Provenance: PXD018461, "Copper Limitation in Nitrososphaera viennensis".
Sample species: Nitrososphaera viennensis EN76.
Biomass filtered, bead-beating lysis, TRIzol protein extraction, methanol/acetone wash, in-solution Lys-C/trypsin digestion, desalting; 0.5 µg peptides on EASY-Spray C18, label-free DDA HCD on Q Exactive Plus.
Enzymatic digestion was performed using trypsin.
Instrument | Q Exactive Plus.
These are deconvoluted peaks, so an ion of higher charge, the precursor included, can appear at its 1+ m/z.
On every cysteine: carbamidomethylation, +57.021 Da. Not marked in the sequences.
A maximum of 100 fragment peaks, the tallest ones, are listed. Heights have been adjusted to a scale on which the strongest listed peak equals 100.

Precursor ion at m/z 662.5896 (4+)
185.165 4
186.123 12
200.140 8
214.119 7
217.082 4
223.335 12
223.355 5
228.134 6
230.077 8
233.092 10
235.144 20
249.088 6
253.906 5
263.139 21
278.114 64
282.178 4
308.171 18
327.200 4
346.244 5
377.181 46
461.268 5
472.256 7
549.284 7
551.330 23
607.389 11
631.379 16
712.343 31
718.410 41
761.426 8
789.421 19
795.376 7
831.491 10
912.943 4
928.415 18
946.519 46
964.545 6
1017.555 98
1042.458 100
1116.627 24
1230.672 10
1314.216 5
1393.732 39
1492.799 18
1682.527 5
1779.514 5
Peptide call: GLHPSGYTDNIVYNVADLSGLDAKK
ID confidence: 0.99
Modifications: none
Precursor mass error: +0.1 ppm
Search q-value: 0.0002
Protein: Large ribosomal subunit protein eL32 (rpl32e, A0A060HFU5)
Taxon: Nitrososphaera viennensis
Precursor neutral mass: 2646.329 Da
Annotated peaks:
346.244,y3
461.268,y4
631.379,y6
718.410,y7
831.491,y8
946.519,y9
1017.555,y10
1116.627,y11
1230.672,y12
1393.732,y13
1492.799,y14
308.171,b3
549.284,b6
712.343,b7
928.415,b9
1042.458,b10
795.376,b8-H2O
186.123,internal-NV-CO
200.140,internal-AK
214.119,internal-NV
217.082,internal-TD
228.134,internal-NI
230.077,internal-DN
235.144,internal-VY-CO
263.139,internal-VY
278.114,internal-YN
327.200,internal-NIV
377.181,internal-VYN